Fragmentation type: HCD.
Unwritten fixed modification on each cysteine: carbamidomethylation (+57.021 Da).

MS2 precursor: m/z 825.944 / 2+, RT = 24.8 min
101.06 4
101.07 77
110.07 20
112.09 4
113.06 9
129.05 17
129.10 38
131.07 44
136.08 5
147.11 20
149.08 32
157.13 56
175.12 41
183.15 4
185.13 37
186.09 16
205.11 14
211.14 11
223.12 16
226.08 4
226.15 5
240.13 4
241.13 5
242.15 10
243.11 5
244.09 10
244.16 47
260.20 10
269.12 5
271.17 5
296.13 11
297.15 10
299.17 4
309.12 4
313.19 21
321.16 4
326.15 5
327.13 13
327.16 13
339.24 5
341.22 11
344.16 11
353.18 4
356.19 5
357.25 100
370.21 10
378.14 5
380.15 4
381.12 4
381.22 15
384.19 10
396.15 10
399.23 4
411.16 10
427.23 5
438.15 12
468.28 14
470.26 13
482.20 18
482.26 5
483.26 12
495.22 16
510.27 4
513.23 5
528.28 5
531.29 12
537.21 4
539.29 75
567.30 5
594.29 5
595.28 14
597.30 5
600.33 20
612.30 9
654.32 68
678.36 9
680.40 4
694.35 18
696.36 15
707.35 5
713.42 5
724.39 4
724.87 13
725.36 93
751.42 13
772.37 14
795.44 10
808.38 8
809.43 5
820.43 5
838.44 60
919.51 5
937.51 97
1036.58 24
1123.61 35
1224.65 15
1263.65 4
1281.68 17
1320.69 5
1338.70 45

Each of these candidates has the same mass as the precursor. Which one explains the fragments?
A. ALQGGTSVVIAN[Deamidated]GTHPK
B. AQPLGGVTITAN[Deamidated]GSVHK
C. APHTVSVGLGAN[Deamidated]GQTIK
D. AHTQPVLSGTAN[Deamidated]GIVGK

It is A, ALQGGTSVVIAN[Deamidated]GTHPK. In terms of matched b and y ions, the counts are 18 for A, 3 for B, 3 for C and 2 for D.

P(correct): 99%
Identified fragments:
y1 147.11
y2 244.16
y3 381.22
y5 539.29
y6 654.32
y7 725.36
y8 838.44
y9 937.51
y10 1036.58
y11 1123.61
y12 1224.65
y13 1281.68
y14 1338.70
b2 185.13
b3 313.19
b4 370.21
b5 427.23
b6 528.28
y1-H2O 129.10
y2-H2O 226.15
y7-H2O 707.35
y8-H2O 820.43
y13-H2O 1263.65
y14-H2O 1320.69
y15-H2O++ 724.87
b4-NH3 353.18
b6-H2O 510.27
b7-H2O 597.30
b8-H2O 696.36
a2 157.13
a5 399.23
internal QG 186.09
internal LQ 242.15
internal QGG 243.11
internal AN[Deamidated]G 244.09
internal GTH 296.13
internal LQG 299.17
internal QGGT 344.16
internal LQGG 356.19
internal N[Deamidated]GTH 411.16
Q immonium 101.07
H immonium 110.07